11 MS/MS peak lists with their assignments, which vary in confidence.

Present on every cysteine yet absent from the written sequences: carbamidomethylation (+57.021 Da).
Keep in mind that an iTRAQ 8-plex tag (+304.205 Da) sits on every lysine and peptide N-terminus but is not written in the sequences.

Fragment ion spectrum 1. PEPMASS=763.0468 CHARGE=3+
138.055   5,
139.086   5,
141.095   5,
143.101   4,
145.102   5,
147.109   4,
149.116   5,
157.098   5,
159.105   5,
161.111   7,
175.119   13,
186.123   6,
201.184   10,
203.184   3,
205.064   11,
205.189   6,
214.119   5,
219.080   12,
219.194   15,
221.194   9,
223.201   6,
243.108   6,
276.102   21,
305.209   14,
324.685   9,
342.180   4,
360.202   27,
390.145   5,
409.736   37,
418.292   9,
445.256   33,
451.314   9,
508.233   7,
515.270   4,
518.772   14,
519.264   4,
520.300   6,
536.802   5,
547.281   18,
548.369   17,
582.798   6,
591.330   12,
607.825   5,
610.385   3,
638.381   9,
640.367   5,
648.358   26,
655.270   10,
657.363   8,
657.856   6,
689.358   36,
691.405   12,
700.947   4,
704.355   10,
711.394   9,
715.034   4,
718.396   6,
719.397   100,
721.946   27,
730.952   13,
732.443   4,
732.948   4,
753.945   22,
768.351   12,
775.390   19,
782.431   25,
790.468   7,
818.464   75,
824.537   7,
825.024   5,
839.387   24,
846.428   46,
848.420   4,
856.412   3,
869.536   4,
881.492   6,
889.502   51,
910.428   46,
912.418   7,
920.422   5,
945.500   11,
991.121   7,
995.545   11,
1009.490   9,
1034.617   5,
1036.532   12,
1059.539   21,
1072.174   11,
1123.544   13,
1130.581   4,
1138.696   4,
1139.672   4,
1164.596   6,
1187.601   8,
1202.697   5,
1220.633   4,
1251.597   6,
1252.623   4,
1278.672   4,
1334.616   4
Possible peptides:
1) GGTAGAVAM[Oxidation]GANVAALMWM[Dioxidation]R	speculative, 35%
2) GGTAGAVAM[Oxidation]GANVAALM[Dioxidation]WMR	speculative, 35%
3) GGTAGAVAM[Oxidation]GANVAALMW[Dioxidation]MR	speculative, 20%
The doubt is over which residue is modified.
Annotation, taking the likeliest candidate:
175.12	y1
243.11	internal GAN
276.10	internal AM[Oxidation]G
305.21	whole tag
390.15	internal M[Oxidation]GAN
520.30	b3
591.33	b4
648.36	b5
655.27	y4
691.41	a6
719.40	b6
768.35	y5
790.47	a7
818.46	b7
839.39	y6
889.50	b8
910.43	y7
1009.49	y8
1036.53	b9
1123.54	y9
1164.60	b11
1251.60	y11

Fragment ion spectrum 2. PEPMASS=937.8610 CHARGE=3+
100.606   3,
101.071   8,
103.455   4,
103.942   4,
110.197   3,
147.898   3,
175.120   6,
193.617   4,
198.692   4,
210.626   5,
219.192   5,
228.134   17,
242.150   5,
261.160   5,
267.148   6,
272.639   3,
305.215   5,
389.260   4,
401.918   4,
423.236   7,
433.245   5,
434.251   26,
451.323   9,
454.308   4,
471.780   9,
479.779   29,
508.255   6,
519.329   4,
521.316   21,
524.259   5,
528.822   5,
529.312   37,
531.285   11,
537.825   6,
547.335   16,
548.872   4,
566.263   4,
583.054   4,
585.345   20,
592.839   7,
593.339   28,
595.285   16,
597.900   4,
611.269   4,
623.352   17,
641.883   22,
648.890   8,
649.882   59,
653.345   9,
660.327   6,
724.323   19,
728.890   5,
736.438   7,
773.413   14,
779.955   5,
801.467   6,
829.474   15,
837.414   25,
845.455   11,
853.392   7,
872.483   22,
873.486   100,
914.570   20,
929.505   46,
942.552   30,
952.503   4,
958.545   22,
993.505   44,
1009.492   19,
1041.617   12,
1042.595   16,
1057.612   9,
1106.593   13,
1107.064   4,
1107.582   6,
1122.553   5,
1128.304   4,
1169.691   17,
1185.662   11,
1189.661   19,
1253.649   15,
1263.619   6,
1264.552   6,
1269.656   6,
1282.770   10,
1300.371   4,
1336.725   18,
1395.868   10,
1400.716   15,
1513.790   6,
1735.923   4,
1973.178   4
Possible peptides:
1) EIP[Oxidation]AGGLVQLLFFIGVLESSVM[Oxidation]R	fair, 70%
Annotation:
101.07	imm Q
175.12	y1
228.13	internal GGL
434.25	b1
508.26	y4
531.29	y5-64
547.34	b2
595.29	y5
660.33	y6-64
724.32	y6
773.41	y7-64
837.41	y7
845.46	b6
872.48	y8-64
929.51	y9-64
958.55	b7
993.51	y9
1057.61	b8
1106.59	y10
1185.66	b9
1189.66	y22^2+
1253.65	y11
1336.73	y12-64
1400.72	y12
1513.79	y13

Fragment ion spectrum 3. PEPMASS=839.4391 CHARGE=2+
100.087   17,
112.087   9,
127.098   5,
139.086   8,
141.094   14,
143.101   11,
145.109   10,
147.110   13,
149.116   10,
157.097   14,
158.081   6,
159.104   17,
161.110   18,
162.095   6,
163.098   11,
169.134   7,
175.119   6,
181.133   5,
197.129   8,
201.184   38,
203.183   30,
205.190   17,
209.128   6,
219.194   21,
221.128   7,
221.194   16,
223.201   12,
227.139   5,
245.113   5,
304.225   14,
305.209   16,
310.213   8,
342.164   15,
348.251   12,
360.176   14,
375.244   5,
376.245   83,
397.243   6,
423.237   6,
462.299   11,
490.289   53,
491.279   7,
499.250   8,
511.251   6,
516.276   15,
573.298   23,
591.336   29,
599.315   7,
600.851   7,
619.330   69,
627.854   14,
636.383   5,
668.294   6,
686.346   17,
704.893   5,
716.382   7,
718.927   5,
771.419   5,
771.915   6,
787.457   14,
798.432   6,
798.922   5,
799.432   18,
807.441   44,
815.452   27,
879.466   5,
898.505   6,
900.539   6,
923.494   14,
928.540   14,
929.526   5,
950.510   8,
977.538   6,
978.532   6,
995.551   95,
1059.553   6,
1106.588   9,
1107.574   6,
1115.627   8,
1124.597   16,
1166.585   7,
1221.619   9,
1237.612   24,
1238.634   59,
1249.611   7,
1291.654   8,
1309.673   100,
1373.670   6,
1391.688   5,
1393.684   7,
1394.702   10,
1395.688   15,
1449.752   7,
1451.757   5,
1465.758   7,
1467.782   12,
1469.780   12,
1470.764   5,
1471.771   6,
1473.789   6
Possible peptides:
1) ANEPVLSM[Oxidation]RP[Oxidation]ID	fair, 65%
Annotation:
112.09	imm R-17
305.21	whole tag
310.21	internal PVL
342.16	y3-18
348.25	a1
360.18	y3
376.25	b1
397.24	internal PVLS
462.30	a2
490.29	b2
499.25	y4-17
516.28	y4
591.34	a3
599.32	y5-64
619.33	b3
686.35	y6-64
716.38	b4
787.46	a5
798.43	b5-17
799.43	y7-64
807.44	prec-64^2+
815.45	b5
900.54	a6
928.54	b6
995.55	y9-64
1059.55	y9
1238.63	y11-64

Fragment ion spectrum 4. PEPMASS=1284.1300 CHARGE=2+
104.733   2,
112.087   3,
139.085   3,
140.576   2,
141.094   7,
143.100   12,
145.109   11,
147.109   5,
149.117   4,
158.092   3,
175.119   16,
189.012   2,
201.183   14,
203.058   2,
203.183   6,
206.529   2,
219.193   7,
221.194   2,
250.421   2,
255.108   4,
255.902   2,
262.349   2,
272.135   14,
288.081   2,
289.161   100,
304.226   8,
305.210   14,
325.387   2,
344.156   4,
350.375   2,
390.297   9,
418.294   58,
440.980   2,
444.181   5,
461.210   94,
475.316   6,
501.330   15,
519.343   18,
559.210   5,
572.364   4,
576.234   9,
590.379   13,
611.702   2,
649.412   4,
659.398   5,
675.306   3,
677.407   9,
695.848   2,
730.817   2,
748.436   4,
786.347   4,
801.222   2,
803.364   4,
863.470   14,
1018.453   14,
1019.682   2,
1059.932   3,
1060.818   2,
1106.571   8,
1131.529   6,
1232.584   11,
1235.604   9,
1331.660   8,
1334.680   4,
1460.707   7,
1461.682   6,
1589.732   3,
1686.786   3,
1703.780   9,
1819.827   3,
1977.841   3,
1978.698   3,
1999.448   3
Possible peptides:
1) LTASADNQ[Deamidated]EVTISQQVDGDNR as its M+1 isotope	fair, 80%
2) LTASADN[Deamidated]QEVTISQQVDGDNR as its M+1 isotope	speculative, 5%
Annotation, taking the likeliest candidate:
112.09	imm R-17
158.09	y1-17
175.12	y1
272.14	y2-17
288.08	internal DGD
289.16	y2
305.21	whole tag
344.16	internal SQQ
390.30	a1
418.29	b1
444.18	y4-17
461.21	y4
501.33	b2-18
519.34	b2
559.21	y5-17
572.36	b3-18
576.23	y5
590.38	b3
659.40	b4-18
675.31	y6
677.41	b4
748.44	b5
786.35	y7-17
803.36	y7
863.47	b6
1018.45	y9
1106.57	b8
1131.53	y10
1232.58	y11
1235.60	b9
1331.66	y12
1334.68	b10
1460.71	y13
1589.73	y14
1703.78	y15

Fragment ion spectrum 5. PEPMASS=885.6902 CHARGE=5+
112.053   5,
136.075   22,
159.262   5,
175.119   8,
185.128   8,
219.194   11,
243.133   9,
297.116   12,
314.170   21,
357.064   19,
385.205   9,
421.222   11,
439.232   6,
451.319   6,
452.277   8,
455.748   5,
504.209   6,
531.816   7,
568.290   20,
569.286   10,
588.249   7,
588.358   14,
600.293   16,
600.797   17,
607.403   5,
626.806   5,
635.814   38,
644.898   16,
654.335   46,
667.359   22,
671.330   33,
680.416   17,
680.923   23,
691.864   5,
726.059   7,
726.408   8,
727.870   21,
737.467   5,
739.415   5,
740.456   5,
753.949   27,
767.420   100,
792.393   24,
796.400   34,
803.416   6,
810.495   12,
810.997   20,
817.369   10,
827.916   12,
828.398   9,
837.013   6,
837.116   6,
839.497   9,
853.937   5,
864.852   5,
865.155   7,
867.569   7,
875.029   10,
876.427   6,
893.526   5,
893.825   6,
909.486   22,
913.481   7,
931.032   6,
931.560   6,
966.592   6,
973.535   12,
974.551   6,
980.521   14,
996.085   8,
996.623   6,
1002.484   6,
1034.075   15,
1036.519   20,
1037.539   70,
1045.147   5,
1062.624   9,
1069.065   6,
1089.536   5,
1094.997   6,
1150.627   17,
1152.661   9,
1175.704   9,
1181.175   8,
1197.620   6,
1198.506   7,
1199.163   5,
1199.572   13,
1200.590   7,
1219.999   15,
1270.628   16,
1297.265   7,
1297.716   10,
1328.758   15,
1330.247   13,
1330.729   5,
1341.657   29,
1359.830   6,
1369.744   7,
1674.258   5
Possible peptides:
1) FSDIPN[Deamidated]GYAAIEAIPYAGKLQLLAFIGALEVFVM[Oxidation]R as its M+1 isotope	good, 90%
Annotation:
136.08	imm Y
175.12	y1
314.17	internal AIE
385.21	internal AAIE
421.22	y3
452.28	b1
504.21	internal PN[Deamidated]GYA
568.29	y4
654.34	b3
667.36	y5
767.42	b4
796.40	y6
909.49	y7
980.52	y8
1036.52	b7
1037.54	y9
1150.63	y10
1199.57	b8
1270.63	b9
1328.76	y21^2+
1341.66	b10

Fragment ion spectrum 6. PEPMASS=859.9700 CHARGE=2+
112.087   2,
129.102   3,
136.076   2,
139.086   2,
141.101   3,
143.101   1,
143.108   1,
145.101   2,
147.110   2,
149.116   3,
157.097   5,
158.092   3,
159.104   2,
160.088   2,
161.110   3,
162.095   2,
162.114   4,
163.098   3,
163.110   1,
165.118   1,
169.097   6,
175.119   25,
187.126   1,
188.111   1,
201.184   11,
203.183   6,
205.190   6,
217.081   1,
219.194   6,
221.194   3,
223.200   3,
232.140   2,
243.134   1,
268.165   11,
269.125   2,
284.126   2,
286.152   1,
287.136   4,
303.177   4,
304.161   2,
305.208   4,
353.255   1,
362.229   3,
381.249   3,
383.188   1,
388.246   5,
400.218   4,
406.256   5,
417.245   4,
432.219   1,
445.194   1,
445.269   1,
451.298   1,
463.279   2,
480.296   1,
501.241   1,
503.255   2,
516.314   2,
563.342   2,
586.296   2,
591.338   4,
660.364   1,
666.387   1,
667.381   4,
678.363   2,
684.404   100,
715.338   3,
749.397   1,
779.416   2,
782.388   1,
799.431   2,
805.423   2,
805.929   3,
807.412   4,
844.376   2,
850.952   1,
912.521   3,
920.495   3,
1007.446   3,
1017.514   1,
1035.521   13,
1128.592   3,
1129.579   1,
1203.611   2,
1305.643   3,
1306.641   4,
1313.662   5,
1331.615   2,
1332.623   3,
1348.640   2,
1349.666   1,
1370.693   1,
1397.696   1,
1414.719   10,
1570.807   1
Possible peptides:
1) TGQSQ[Deamidated]LDPAVIER	firm, 99%
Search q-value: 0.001
Annotation:
112.09	imm R-17
141.10	internal PA-28
158.09	y1-17
169.10	internal PA
175.12	y1
217.08	internal SQ[Deamidated]
243.13	internal Q[Deamidated]L
268.17	internal PAV
286.15	y2-18
287.14	y2-17
304.16	y2
381.25	internal PAVI
400.22	y7^2+
406.26	b1
417.25	y3
445.19	internal SQ[Deamidated]LD
445.27	b2-18
463.28	b2
516.31	y4
563.34	a3
591.34	b3
660.36	b4-18
666.39	y6-18
667.38	y6-17
678.36	b4
684.40	y6
779.42	a5
799.43	y7
807.41	b5
850.95	prec-18^2+
912.52	y8
920.50	b6
1017.51	b7-18
1035.52	b7
1128.59	y10
1203.61	b9
1313.66	y12

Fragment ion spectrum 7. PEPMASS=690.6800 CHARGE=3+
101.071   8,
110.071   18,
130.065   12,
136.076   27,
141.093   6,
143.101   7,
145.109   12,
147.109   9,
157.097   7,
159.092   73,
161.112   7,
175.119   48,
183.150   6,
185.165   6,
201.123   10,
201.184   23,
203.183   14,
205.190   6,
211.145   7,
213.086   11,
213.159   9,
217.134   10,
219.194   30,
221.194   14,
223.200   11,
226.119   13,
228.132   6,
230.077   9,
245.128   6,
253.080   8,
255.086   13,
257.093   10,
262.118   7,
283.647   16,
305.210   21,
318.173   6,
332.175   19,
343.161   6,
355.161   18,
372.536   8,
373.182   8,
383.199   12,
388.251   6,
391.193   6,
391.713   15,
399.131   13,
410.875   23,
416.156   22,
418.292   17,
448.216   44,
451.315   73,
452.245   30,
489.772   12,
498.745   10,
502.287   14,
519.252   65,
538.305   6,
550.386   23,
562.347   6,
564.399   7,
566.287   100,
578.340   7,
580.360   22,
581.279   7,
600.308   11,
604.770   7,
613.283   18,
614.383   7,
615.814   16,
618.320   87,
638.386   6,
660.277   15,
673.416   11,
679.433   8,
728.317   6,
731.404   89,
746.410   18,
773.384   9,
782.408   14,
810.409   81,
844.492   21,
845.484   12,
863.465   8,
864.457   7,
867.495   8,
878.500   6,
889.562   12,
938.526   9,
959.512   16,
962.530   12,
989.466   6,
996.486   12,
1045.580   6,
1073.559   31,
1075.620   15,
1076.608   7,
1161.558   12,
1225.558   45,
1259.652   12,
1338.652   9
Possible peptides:
1) M[Oxidation]NPFWNDILVAGTDR as its M+1 isotope	firm, 99%
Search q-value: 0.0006
Annotation:
159.09	imm W
175.12	y1
185.17	internal LV-28
213.16	internal LV
217.13	internal PF-28
228.13	internal VAG
230.08	internal ND
245.13	internal PF
305.21	whole tag
343.16	internal NDI
373.18	y3-18
391.19	y3
416.16	internal WND
448.22	y4
452.25	b1
519.25	y5
538.31	a2
566.29	b2
600.31	y6-18
618.32	y6
660.28	internal PFWND
731.40	y7
746.41	b4-64
810.41	b4
844.49	y8
959.51	y9
996.49	b5
1073.56	y10
1161.56	b7-64
1225.56	b7
1259.65	y11
1338.65	b8

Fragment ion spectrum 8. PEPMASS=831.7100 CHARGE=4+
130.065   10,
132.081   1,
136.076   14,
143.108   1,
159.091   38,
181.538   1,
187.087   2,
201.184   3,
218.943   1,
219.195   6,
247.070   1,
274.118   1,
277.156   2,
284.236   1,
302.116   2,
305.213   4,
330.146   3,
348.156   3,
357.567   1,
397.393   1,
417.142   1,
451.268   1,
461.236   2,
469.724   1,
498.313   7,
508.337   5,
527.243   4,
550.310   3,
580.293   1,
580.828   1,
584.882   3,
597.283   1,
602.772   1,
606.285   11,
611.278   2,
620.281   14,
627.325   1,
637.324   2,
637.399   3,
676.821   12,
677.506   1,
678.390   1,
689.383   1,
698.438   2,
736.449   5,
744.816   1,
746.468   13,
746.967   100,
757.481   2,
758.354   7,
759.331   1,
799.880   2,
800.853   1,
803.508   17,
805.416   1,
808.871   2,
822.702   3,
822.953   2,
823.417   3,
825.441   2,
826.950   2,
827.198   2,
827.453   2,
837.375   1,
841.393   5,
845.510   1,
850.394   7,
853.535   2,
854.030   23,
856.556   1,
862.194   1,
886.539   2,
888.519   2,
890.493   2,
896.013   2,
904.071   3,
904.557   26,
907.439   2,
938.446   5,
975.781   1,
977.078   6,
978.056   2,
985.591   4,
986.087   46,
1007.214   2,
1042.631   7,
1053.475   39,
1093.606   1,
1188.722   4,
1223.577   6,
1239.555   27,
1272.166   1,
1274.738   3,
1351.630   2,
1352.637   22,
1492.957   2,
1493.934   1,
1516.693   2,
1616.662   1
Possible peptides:
1) SGTSWDDWLYTTLPNLKVEGK as its M+1 isotope	firm, 99%
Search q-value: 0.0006
Annotation:
136.08	imm Y
159.09	imm W
274.12	internal SW
277.16	internal LY
305.21	whole tag
417.14	internal WDD
498.31	y8^3+
508.34	y2
550.31	b3
584.88	y5^2+
698.44	y7^2+
736.45	y4
746.97	y8^2+
757.48	internal PNLK
803.51	y9^2+
805.42	b5-18
823.42	b5
826.95	prec-18^4+
827.20	prec-17^4+
827.45	prec-17^4+ isotope
845.51	y10-17^2+
854.03	y10^2+
856.56	internal PNLKV
904.56	y11^2+
938.45	b6
977.08	y12-18^2+
985.59	internal PNLKVE
986.09	y12^2+
1042.63	y13^2+
1053.48	b7
1239.56	b8
1352.64	b9

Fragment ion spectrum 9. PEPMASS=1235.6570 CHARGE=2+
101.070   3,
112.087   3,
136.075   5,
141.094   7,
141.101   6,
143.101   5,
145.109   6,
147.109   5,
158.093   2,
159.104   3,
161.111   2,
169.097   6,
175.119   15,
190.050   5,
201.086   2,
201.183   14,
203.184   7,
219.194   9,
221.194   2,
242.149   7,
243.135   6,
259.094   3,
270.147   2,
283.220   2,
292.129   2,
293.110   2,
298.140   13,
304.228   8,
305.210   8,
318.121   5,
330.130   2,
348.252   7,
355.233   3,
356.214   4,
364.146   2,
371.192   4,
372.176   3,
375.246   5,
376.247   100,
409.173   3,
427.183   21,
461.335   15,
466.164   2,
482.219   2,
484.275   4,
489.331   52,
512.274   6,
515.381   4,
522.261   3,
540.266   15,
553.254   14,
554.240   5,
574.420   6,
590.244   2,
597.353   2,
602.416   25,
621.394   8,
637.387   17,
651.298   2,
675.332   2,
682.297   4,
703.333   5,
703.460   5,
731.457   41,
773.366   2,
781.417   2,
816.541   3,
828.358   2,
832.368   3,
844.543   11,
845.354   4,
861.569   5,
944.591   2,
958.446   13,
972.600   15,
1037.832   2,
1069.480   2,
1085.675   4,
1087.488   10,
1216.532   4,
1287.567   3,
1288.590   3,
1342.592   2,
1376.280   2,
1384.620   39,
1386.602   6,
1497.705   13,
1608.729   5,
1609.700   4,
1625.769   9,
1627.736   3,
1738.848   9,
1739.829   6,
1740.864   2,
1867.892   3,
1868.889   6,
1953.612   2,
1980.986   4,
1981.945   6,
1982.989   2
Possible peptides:
1) ALLELQLPAEELYQ[Deamidated]AFCR as its M+1 isotope	good, 90%
Annotation:
101.07	imm Q
112.09	imm R-17
136.08	imm Y
141.10	internal PA-28
158.09	y1-17
169.10	internal PA
175.12	y1
201.09	internal AE
242.15	internal LQ
243.14	internal LE
259.09	internal EE
298.14	internal PAE
305.21	whole tag
318.12	y2-17
330.13	internal AEE
348.25	a1
355.23	internal LQL
371.19	internal ELQ
372.18	internal EEL
376.25	b1
427.18	internal PAEE
461.34	a2
482.22	y3
484.28	internal LELQ
489.33	b2
540.27	internal PAEEL
553.25	y4
574.42	a3
602.42	b3
682.30	y5
703.33	internal PAEELY
731.46	b4
844.54	b5
845.35	y6
958.45	y7
972.60	b6
1069.48	y8-18
1085.68	b7
1087.49	y8
1216.53	y9
1287.57	y10
1384.62	y11
1497.71	y12
1608.73	y13-17
1625.77	y13
1738.85	y14
1867.89	y15
1868.89	y15 isotope
1980.99	y16

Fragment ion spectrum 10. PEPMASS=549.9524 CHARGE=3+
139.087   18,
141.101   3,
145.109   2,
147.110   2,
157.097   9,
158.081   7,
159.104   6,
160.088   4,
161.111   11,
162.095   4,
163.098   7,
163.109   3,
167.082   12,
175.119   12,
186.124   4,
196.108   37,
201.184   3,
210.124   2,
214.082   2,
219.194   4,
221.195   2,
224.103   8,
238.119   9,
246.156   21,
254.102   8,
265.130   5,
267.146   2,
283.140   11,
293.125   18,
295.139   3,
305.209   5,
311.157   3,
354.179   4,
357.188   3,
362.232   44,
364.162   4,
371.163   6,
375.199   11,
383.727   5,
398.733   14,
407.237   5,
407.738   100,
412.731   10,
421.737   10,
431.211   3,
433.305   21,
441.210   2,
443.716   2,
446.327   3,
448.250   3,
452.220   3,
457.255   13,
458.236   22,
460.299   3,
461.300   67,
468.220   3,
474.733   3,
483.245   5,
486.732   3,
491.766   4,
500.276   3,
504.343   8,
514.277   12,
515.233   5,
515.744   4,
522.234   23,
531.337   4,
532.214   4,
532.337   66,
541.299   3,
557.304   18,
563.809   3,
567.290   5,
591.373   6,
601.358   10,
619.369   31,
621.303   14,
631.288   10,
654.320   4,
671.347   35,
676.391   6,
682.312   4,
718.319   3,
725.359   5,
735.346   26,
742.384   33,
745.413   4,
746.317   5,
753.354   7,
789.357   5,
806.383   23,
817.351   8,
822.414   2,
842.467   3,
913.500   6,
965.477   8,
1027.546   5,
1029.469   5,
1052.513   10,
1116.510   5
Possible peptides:
1) GVASGS[Dehydrated]PANVM[Oxidation]EAR	good, 90%
Annotation:
139.09	internal S[Dehydrated]P-28
167.08	internal S[Dehydrated]P
175.12	y1
214.08	internal SGS[Dehydrated]
224.10	internal GS[Dehydrated]P
238.12	internal S[Dehydrated]PA
246.16	y2
283.14	internal PAN
295.14	internal GS[Dehydrated]PA
311.16	y5^2+
357.19	y3-18
362.23	b1
375.20	y3
433.31	a2
452.22	y8^2+
458.24	y4-64
461.30	b2
486.73	y9^2+
504.34	a3
522.23	y4
532.34	b3
557.30	y5-64
591.37	a4
601.36	b4-18
619.37	b4
621.30	y5
671.35	y6-64
676.39	b5
718.32	y6-17
735.35	y6
742.38	y7-64
745.41	b6
789.36	y7-17
806.38	y7
842.47	b7
913.50	b8
965.48	y10-64
1027.55	b9
1029.47	y10
1052.51	y11-64
1116.51	y11

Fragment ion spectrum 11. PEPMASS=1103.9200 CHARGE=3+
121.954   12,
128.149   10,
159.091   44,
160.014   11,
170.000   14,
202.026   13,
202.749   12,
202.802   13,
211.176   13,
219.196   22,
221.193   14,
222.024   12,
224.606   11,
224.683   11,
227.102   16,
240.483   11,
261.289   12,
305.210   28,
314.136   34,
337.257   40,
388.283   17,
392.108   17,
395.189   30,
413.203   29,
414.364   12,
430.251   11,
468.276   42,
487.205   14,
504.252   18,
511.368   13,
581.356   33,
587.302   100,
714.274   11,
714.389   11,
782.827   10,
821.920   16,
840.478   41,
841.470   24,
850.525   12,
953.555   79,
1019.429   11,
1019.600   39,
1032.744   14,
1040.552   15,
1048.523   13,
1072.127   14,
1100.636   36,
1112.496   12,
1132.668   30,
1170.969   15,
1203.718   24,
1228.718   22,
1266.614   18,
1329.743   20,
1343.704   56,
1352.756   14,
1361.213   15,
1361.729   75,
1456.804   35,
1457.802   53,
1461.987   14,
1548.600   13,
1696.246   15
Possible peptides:
1) YLSTALFQDLWDEM[Oxidation]AALKPESVGV as its M+2 isotope	fair, 80%
2) YLSTALFQDLW[Oxidation]DEMAALKPESVGV as its M+2 isotope	speculative, 20%
The doubt is over which residue is modified.
Annotation, taking the likeliest candidate:
159.09	imm W
227.10	internal PE
305.21	whole tag
314.14	internal PES
392.11	internal DEM[Oxidation]
413.20	internal PESV
468.28	b1
581.36	b2
587.30	y6
840.48	b5
953.56	b6
1019.60	y7
1040.55	y16^2+
1100.64	b7
1132.67	y8
1203.72	y9
1343.70	b9
1361.21	b18^2+
1456.80	b10
1457.80	b10 isotope

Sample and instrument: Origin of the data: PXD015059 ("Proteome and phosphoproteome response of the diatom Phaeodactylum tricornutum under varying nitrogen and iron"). In terms of species, the sample is from Phaeodactylum tricornutum. Proteins were cut into peptides with trypsin. Run on LTQ Orbitrap Velos.